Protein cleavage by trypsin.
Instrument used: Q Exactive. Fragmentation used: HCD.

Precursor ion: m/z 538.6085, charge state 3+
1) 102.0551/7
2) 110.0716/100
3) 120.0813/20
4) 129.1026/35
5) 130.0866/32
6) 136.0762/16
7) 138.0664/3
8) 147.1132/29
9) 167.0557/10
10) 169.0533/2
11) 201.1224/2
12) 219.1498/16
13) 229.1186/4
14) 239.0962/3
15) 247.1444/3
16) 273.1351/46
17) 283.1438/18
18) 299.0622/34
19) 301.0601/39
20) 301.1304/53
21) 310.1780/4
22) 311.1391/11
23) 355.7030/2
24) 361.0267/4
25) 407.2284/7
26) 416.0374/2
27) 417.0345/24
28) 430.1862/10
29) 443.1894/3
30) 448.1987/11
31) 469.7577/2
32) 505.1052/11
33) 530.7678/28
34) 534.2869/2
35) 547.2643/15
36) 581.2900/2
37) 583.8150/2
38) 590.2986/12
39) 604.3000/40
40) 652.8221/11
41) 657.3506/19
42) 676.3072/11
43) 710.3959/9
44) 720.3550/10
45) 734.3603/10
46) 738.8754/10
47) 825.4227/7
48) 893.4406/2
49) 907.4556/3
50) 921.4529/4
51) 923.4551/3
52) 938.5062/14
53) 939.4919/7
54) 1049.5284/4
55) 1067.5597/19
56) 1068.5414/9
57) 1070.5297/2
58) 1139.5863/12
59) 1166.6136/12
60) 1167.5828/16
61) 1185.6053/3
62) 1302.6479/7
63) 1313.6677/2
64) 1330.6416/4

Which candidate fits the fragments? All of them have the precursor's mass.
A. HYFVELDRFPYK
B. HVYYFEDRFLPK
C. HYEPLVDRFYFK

HYFVELDRFPYK, listed as A. Matches among the b and y ions: 23 for A, 3 for B and 6 for C.

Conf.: 99%
Fragment annotation: {"Imm-E": 102.06, "Imm-H": 110.07, "Imm-F": 120.08, "y1-H2O": 129.10, "y1-NH3": 130.09, "Imm-Y": 136.08, "y1": 147.11, "int(VE-CO)": 201.12, "int(FV-CO)": 219.15, "int(VE)": 229.12, "int(FV)": 247.14, "a2": 273.14, "int(YF-CO)": 283.14, "b2": 301.13, "y2": 310.18, "int(YF)": 311.14, "y5^2": 355.70, "y3": 407.23, "b3-H2O": 430.19, "b3": 448.20, "y7^2": 469.76, "b8^2": 530.77, "y8^2": 534.29, "b4": 547.26, "y9^2": 583.82, "b9^2": 604.30, "b10^2": 652.82, "y10^2": 657.35, "b5": 676.31, "y5": 710.40, "b11^2": 734.36, "y11^2": 738.88, "y6": 825.42, "y7": 938.51, "y8-H2O": 1049.53, "y8": 1067.56, "y9": 1166.61, "y10": 1313.67}